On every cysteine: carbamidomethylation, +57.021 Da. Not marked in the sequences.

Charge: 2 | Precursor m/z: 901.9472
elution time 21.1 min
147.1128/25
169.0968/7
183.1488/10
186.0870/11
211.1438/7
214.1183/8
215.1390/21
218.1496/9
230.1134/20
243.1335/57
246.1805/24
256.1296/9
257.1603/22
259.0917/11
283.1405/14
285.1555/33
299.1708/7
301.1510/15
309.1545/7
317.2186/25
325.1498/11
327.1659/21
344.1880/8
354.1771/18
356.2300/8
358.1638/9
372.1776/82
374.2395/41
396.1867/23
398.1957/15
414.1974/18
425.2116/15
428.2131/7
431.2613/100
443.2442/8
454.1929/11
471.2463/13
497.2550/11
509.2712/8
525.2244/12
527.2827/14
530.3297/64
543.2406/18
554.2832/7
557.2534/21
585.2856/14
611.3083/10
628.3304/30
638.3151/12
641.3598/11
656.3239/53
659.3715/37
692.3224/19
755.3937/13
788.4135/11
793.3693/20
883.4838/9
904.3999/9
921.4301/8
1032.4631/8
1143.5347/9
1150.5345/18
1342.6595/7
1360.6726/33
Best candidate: AATGAAPLTQQTGSSGADAK, high
Elemental formula: C73H123N23O30
Protein: Translation initiation factor eIF2B subunit delta (MMYC01_200686, A0A175WFR1)
Protein's organism: Madurella mycetomatis
Measured neutral mass: 1801.880 Da
Order not fixed by the main ion series: A1-G4, P7-L8, T9-Q10, G13-S15, G16-D18
Peak identities:
147.1128	y1
218.1496	y2
283.1405	b4-H2O
301.1510	b4
354.1771	b5-H2O
425.2116	b6-H2O
692.3224	y8
793.3693	y9
904.3999	y10-NH3
921.4301	y10
1032.4631	y11-NH3
1150.5345	y12
1342.6595	b15
1360.6726	y14

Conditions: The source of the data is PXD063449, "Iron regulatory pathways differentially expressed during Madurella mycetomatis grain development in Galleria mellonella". Taxon: Madurella mycetomatis. Experimental condition: strain: MM55; material: mycelia; treatment: iron limitation; time: 7 days; medium: iron-deplete yeast nitrogen base with glucose and glutamine, pH 6.5; extract: SDS lysate, FASP tryptic digest. Enzyme: trypsin. Instrument: Q Exactive; fragmentation: HCD.